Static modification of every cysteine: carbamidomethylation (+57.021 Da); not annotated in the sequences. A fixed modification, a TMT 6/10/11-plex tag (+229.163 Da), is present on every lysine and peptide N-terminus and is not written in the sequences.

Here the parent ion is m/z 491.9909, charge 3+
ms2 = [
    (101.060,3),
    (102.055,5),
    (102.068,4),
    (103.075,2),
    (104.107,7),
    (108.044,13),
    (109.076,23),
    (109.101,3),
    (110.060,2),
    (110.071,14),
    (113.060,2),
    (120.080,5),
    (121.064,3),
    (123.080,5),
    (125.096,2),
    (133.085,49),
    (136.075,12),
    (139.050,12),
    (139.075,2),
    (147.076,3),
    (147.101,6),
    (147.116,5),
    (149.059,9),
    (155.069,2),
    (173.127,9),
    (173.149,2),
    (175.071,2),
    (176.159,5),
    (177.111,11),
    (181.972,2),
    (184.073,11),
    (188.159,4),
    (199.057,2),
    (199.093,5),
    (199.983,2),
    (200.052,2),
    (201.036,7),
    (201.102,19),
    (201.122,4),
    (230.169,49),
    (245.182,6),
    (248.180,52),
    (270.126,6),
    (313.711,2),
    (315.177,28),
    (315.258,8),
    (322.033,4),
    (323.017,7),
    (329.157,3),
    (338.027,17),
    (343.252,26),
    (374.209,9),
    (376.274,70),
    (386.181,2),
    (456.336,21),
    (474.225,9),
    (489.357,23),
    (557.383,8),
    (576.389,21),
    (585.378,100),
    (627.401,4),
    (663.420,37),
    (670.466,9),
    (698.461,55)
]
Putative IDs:
  ILEIISSLK (confidence 99%)
PTMs: only the fixed ones; Share of listed intensity explained: 53%; Bonds covered: 8 of 8; Taxon: Mus musculus; Neutral mass: 1472.951 Da; Stretches of unproven order: none
Peak labels:
102.055,immonium E
147.076,SS-CO internal
173.127,IS-CO internal
175.071,SS internal
201.122,IS internal
230.169,cleaved tag
245.182,y2++
315.258,a1+
343.252,b1+
376.274,y1+
456.336,b2+
489.357,y2+
557.383,a3+
576.389,y3+
585.378,b3+
663.420,y4+
670.466,a4+
698.461,b4+

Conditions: The sample under study is from Mus musculus. Experimental condition: material: CD4+ T cell blasts; extract: streptavidin affinity purification; mixed: p110δ-AviTag vs control pull-down, unstimulated vs TCR-stimulated. The digestion used trypsin. The peptide ions were fragmented by HCD; the mass spectrometer was Q Exactive Plus.